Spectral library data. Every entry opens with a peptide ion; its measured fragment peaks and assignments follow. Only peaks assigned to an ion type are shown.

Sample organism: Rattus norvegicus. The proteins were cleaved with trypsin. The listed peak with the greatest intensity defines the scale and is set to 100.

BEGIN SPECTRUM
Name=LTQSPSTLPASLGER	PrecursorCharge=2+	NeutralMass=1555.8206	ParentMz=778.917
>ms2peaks
{101.071, 56} (imm Q)
{175.118, 25} (y1)
{185.092, 10} (internal SP)
{187.144, 20} (a2)
{188.102, 5} (internal QS-CO)
{197.128, 19} (b2-H2O)
{198.087, 16} (internal QS-H2O)
{215.138, 14} (b2)
{216.098, 21} (internal QS)
{230.113, 13} (internal TQ)
{268.128, 12} (internal PST-H2O)
{286.139, 11} (internal PST)
{317.144, 13} (internal TQS)
{325.186, 23} (b3-H2O)
{361.181, 9} (y3)
{729.387, 99} (y7)
{842.471, 23} (y8)
{943.514, 16} (y9)
{1030.543, 16} (y10)
{1127.601, 100} (y11)
{1214.635, 38} (y12)
END SPECTRUM
Reliability: 99%

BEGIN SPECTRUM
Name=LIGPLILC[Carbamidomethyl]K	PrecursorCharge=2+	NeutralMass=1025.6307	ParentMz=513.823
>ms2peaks
{129.102, 30} (y1-H2O)
{130.086, 14} (y1-NH3)
{133.043, 6} (imm C(cam))
{147.112, 17} (y1)
{199.180, 100} (a2)
{227.175, 18} (b2)
{268.165, 34} (internal IGP)
{289.132, 6} (y2-H2O)
{307.142, 52} (y2)
{324.227, 8} (internal PLI)
{353.253, 23} (a4)
{372.226, 13} (y6++)
{381.248, 19} (b4)
{420.226, 33} (y3)
{466.337, 11} (a5)
{494.333, 10} (b5)
{533.310, 17} (y4)
{646.392, 10} (y5)
{743.443, 6} (y6)
{800.467, 31} (y7)
END SPECTRUM
Reliability: 99%

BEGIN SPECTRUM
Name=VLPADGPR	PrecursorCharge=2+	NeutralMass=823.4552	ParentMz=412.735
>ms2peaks
{112.087, 2} (imm R-NH3)
{127.087, 2} (internal GP-CO)
{141.102, 28} (internal PA-CO)
{155.081, 2} (internal GP)
{158.092, 4} (y1-NH3)
{169.097, 13} (internal PA)
{175.119, 18} (y1)
{185.164, 58} (a2)
{213.159, 10} (b2)
{255.144, 7} (y2-NH3)
{272.171, 5} (y2)
{284.123, 6} (internal PAD)
{306.658, 41} (y6++)
{311.182, 2} (y3-H2O)
{312.165, 8} (y3-NH3)
{329.192, 100} (y3)
{341.145, 4} (internal PADG)
{427.192, 4} (y4-NH3)
{444.219, 25} (y4)
{515.256, 47} (y5)
{594.297, 4} (y6-H2O)
{595.285, 4} (y6-NH3)
{612.308, 54} (y6)
END SPECTRUM
Reliability: 99%